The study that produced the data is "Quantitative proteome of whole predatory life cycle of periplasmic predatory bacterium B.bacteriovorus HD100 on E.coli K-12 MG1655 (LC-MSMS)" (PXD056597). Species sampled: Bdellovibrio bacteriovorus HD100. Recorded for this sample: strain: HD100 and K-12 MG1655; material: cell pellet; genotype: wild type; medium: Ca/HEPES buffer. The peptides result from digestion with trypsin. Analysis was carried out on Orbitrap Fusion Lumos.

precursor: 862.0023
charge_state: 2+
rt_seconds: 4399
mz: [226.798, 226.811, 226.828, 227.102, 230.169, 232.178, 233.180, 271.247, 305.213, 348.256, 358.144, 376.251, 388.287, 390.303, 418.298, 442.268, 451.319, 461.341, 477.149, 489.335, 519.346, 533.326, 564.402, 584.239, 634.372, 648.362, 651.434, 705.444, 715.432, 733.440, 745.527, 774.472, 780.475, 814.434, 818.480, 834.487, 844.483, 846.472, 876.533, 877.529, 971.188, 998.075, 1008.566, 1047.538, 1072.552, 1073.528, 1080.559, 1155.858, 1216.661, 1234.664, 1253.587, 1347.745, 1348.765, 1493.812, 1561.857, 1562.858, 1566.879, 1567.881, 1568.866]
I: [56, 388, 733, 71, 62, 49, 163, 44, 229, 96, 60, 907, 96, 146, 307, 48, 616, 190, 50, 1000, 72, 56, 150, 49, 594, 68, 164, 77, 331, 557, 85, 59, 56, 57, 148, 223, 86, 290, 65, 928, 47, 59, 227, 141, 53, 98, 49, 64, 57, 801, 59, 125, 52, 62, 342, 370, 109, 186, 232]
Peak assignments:
* 227.10 = int PE
* 305.21 = cleaved tag
* 348.26 = a1
* 358.14 = int PEM
* 376.25 = b1
* 451.32 = y1
* 461.34 = a2
* 489.34 = b2
* 564.40 = y2
* 584.24 = int PEMPE
* 651.43 = y3
* 715.43 = b4
* 780.48 = y4
* 818.48 = a5
* 846.47 = b5
* 877.53 = y5
* 1008.57 = y6
* 1216.66 = y8-H2O
* 1234.66 = y8
* 1347.75 = y9
Shortlist:
1. [TMTpro]-ALPEMPESLK[TMTpro] [99%]
Monoisotopic mass: 1721.9883 Da; Precursor error: +1.0 ppm; Share of listed intensity explained: 52%; Source protein: Regulator of cysteine desulfurase activity (sufE, Q6MLP6); Position in protein: 33-42; Stretches of unproven order: P3-E4